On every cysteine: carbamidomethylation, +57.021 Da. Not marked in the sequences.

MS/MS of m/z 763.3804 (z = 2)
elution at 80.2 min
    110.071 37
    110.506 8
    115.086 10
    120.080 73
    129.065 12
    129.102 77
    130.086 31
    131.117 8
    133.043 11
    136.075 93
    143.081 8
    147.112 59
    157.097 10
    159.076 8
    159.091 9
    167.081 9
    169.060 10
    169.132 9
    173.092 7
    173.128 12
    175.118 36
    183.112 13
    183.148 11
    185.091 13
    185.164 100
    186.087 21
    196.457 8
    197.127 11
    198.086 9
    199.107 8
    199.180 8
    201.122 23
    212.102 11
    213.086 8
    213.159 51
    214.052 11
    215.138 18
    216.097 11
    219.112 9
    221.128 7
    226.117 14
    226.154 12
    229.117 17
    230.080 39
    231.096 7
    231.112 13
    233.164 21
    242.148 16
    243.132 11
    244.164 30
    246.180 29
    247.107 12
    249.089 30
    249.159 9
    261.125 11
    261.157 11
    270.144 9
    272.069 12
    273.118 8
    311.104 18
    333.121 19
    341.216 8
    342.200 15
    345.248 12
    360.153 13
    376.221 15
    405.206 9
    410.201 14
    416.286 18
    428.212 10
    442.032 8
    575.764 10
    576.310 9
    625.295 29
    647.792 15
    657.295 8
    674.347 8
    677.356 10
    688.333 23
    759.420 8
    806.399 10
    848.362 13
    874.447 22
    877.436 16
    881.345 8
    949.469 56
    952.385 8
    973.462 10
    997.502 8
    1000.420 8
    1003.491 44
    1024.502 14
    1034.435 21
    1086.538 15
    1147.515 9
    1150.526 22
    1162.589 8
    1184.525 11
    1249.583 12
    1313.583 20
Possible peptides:
  VLYM(+15.99)EDDDIAVVK (probable)
Calculated monoisotopic mass: 1524.7382 Da
Error: +5.3 ppm
Explained intensity: 36%
Cleavages seen: 9 of 12
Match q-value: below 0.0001
From protein: glutamine--fructose-6-phosphate transaminase (isomerizing) (GFPT2, A0A671WGV0)
Location: 288-300
Taxon: Sparus aurata
Precursor neutral mass: 1524.746 Da
Residues the ladder does not order: V1-L2, D7-I9
Fragment annotation: y1 at 147.112; y2 at 246.180; y3 at 345.248; y4 at 416.286; y7 at 759.420; y8 at 874.447; y9 at 1003.491; y10 at 1150.526; y10++ at 575.764; y11 at 1313.583; y11++ at 657.295; b2 at 213.159; b3 at 376.221; y1-H2O at 129.102; y1-NH3 at 130.086; y11-CH4SO at 1249.583; y11-CH4SO++ at 625.295; a2 at 185.164; Imm-Y at 136.075

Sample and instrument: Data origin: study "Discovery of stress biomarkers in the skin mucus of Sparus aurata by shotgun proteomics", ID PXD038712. This one is from Sparus aurata. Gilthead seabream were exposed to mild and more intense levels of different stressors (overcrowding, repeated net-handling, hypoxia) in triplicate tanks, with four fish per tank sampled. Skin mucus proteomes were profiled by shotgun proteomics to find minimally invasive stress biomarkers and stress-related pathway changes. Digest: trypsin. Instrument | Q Exactive.